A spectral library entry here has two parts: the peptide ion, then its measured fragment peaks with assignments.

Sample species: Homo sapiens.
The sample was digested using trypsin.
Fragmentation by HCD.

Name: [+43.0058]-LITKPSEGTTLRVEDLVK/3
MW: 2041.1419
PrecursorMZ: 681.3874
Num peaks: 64
141.1024 7
147.1129 19 y1
157.0971 14 b1
169.0977 6
199.1800 7
212.1396 5 TK-H2O internal
227.1749 4
230.1500 29 TK internal
246.1814 9 y2
270.1813 22 b2
359.2653 15 y3
371.2299 10 b3
557.9781 4 y15(3+)
580.8123 8
591.6655 4 y16(3+)
593.2922 5
615.3623 6
615.8546 5 y11(2+)
616.3669 25
621.3531 4
629.3629 8 y17(3+)
649.8303 4
650.3278 4
657.3468 3
667.0533 23
673.8501 5
675.7161 9 precursor-NH3(3+)
697.3948 4
715.4478 7
723.8928 4 y13(2+)
724.3950 4 y13(2+) iso1
763.4134 7 y14-H2O(2+)
772.4208 100 y14(2+)
816.4948 17
820.9472 7
834.4445 5
836.4681 11 y15(2+)
836.9689 14 y15(2+) iso1
842.4472 9 b15(2+)
842.9514 13 b15(2+) iso1
877.9888 4 y16-H2O(2+)
886.9922 24 y16(2+)
899.4943 5
939.0587 5
939.5424 5
941.4822 8
943.5275 4 y17(2+)
963.5524 10
969.5483 4
1063.5664 4
1070.5536 3
1076.6230 5
1082.6233 4
1104.5370 5
1160.6123 12
1185.5778 25
1217.6282 3
1298.6628 12
1369.7294 5
1397.7322 15
1414.7094 3
1415.7266 4
1430.8170 6
1543.8405 5 y14
Estimated probability: 0.99

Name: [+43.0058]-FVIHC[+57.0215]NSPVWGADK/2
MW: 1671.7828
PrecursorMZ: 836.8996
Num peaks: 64
120.0809 17 immonium F
129.1024 35 y1-H2O
130.0863 21 y1-NH3
147.1129 27 y1
159.0916 24 immonium W
163.0863 22 a1
191.0815 73 b1
200.1033 19
242.1497 13
247.1439 15
251.1505 18 IH internal
262.1380 30 y2
290.1497 92 b2
298.0962 11 HC[+57.0215] internal
333.1775 18 y3
390.1982 93 y4
403.2341 22 b3
430.1710 15 WGAD internal
497.2882 13
540.2947 31 b4
576.2776 86 y5
635.7861 84 y11(2+)
692.3270 35 y12(2+)
695.2914 17
700.3299 12 b5
735.1017 13
741.8605 12 y13(2+)
772.4007 55 y7
773.8792 14
774.1359 11
774.3936 12
780.3747 15
784.3929 22
784.6366 24
815.3950 79
828.3854 18 precursor-NH3(2+)
828.8899 22 precursor-NH3(2+) iso1
858.3901 12
859.4263 35 y8
883.3774 11
901.3983 24 b7
902.4183 20
931.4618 10
944.4584 17
944.7849 10
950.1391 23
950.4633 26
950.7894 13
968.1239 13
973.1718 15
973.4743 77 y9
973.7916 28
979.1520 39
979.4775 62
979.8079 39
980.1376 22
1054.5143 17
1097.5229 33 b9
1116.4813 13 y10-NH3
1118.5804 13
1133.5035 100 y10
1270.5660 99 y11
1383.6434 24 y12
1433.6902 11
Estimated probability: 0.99

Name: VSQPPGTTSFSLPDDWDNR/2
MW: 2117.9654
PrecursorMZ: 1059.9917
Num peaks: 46
175.1192 2 y1
204.0857 1
244.1661 2
289.1609 6 y2
295.1499 1
297.1566 2 b3-H2O
323.1357 1
412.2178 1 b4
590.2650 5 y4
681.8698 4
682.3668 4
705.2986 4 y5
823.9577 6
854.8813 1
871.4215 1
888.4409 2
893.9050 6 y16-H2O(2+)
902.9102 100 y16(2+)
917.3679 21 y7
957.9366 4 y17-H2O(2+)
958.4364 5 y17-NH3(2+)
967.4715 1
1014.9993 2
1030.4501 1 y8
1031.4651 2
1045.5176 2
1051.9766 1
1053.5052 2
1100.5159 2
1101.5050 1
1117.4934 6 y9
1120.5614 1
1166.6095 1
1180.5616 2
1185.5778 2 b12-NH3
1202.6053 1 b12
1232.5513 2
1264.5740 2 y10
1351.5933 2 y11
1409.6337 1
1452.6420 6 y12
1516.6671 1
1610.7260 2 y14
1699.6017 1
1707.7638 8 y15
1804.8218 7 y16
Estimated probability: 0.99

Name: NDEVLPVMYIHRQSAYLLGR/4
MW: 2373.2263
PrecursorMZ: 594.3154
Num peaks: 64
169.1337 20 PV-CO internal
181.0972 5
184.0716 7
185.0556 5
185.1644 6
197.1286 13 PV internal
201.1235 10 EV-CO internal
202.0822 7 a2
209.0916 9
213.0506 5 b2-NH3
229.1183 6 EV internal
230.0771 19 b2
234.1447 17
245.0764 10 DE internal
247.0746 12
300.0830 4
325.0652 5
326.1349 5 DEV-H2O internal
328.1683 5 PVM internal
340.1325 17
342.0919 5 b3-NH3
344.1447 6 DEV internal
345.2245 4 y3
347.2287 11
354.1287 7
359.1199 17 b3
409.1534 8
455.1593 46
458.1888 5 b4
458.3098 4 y4
516.3234 4
532.3043 8 y9(2+)
533.3289 16
536.9550 4
538.0955 7
542.3202 12
568.2412 11
592.3134 7
600.8337 22 y10(2+)
601.8528 5
601.9946 50 y15(3+)
620.3616 59
637.2634 4
639.6893 11 y16(3+)
655.2722 5
657.3765 20 y11(2+)
730.3922 6 y12-NH3(2+)
733.4493 23
738.9069 39 y12(2+)
742.3754 4
752.3998 4
779.4413 4 y7
796.4181 5
804.4283 72 y13(2+)
830.4543 4
848.4716 19
853.9609 29 y14(2+)
854.4638 34 y14(2+) iso1
893.9808 5 y15-NH3(2+)
902.4888 100 y15(2+)
907.5007 5 y8
959.0301 12 y16(2+)
979.5154 8
1183.6218 5
Estimated probability: 0.99

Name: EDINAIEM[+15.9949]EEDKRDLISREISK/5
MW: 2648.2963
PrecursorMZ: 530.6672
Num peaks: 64
185.1289 14 AI internal
186.0877 24 NA internal
199.0714 19
201.1237 27 IS internal
215.1399 15
227.0664 30 b2-H2O
228.1345 23 IN internal
234.1445 13 y2
245.0775 17 b2
254.1502 35
259.0730 17
282.1446 24
294.1447 12
299.1714 25 INA internal
312.1555 46
340.1506 23 b3-H2O
367.2349 15
409.1727 21
430.1573 13
448.9369 81 y11(3+)
454.1923 27 b4-H2O
473.2907 26 y8(2+)
478.7484 14
479.0026 13
494.7488 33
495.0000 29
525.2296 62 b5-H2O
527.5232 18
527.7737 26
542.3379 12
543.2398 31 b5
545.2865 25
545.5333 20
565.8231 20
569.5361 29
569.7900 22
573.3048 27 y14(3+)
574.2988 12
600.9863 17
601.3215 27
608.8526 28 y10(2+)
616.6403 25
622.3196 71 y15(3+)
637.9986 67
644.0029 46
653.3279 13
653.9916 16
659.3304 100
665.3334 98 y16(3+)
668.9924 18
672.9020 75 y11(2+)
681.7004 16
703.0273 44 y17(3+)
705.3856 18
706.3649 14
719.4077 27 y6
727.0427 19
765.0585 18
794.9305 21 y13(2+)
847.4340 16
859.4587 43 y14(2+)
900.9733 15
945.5701 13 y8
1002.4946 13
Estimated probability: 0.99